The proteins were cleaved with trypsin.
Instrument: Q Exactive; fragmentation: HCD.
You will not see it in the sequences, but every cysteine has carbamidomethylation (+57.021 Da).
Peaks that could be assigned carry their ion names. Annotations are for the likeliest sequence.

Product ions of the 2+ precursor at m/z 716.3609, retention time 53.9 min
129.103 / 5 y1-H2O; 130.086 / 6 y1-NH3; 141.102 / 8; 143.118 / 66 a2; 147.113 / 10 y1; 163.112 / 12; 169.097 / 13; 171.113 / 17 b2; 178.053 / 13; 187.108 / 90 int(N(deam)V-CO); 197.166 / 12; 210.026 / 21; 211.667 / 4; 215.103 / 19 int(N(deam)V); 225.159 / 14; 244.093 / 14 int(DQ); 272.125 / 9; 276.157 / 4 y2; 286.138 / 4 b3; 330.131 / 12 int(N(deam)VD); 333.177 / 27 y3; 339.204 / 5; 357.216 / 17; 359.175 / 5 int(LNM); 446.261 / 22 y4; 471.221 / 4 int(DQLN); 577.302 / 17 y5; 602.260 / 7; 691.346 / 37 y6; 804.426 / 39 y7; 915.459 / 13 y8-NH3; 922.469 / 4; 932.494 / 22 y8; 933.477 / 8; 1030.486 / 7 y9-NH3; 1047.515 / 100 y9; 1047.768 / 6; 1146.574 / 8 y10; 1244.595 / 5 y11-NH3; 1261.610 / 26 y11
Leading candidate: GLN(deam)VDQLNMLGEK, probability 99%
Modifications: deamidation on N3; Precursor error: -0.2 ppm; Intensity explained: 79%; Bonds covered: 11 of 12; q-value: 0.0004; Protein's organism: Homo sapiens; Observed mass: 1430.707 Da